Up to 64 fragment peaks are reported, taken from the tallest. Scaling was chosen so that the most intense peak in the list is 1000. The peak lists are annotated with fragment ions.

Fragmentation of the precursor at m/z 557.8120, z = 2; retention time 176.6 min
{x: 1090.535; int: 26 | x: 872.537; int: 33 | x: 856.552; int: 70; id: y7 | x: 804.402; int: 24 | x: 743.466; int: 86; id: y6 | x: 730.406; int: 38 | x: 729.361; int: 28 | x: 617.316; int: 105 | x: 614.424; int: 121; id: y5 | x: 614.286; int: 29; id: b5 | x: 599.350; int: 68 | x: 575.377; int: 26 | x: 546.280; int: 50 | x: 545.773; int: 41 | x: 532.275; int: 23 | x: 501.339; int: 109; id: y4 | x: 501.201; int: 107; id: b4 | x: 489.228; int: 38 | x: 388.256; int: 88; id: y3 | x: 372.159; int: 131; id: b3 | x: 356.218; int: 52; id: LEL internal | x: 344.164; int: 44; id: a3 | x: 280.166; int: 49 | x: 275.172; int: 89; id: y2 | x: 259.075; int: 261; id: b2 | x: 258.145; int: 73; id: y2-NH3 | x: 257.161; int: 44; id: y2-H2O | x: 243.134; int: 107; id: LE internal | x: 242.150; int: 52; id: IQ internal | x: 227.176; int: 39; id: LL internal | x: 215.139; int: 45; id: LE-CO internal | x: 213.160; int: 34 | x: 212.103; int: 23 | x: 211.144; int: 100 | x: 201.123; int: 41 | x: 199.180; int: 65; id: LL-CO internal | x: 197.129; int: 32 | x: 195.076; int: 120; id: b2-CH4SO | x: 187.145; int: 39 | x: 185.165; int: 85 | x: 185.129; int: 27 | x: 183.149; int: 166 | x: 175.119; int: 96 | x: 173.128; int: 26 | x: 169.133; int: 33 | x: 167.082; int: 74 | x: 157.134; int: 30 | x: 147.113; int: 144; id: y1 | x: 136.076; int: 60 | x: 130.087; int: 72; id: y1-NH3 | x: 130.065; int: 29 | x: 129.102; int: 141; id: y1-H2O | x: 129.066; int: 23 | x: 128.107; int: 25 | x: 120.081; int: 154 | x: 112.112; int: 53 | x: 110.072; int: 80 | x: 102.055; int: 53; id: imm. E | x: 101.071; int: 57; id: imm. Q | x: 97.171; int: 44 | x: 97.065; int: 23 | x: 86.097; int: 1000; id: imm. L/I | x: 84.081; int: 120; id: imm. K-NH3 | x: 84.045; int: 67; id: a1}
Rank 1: [Gln->pyro-Glu]-QM[Oxidation]LELLIQK - high
Formula: C50H87N11O15S; Theoretical neutral mass: 1113.6104 Da; Explained intensity: 65%; Protein's organism: Drosophila melanogaster

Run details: The sample was obtained from Drosophila melanogaster. Sample details: strain: S2R+; material: cells; genotype: control knockdown (lacZ dsRNA). Proteolysis was carried out with trypsin. The peptide ions were fragmented by HCD; the mass spectrometer was Q Exactive Plus.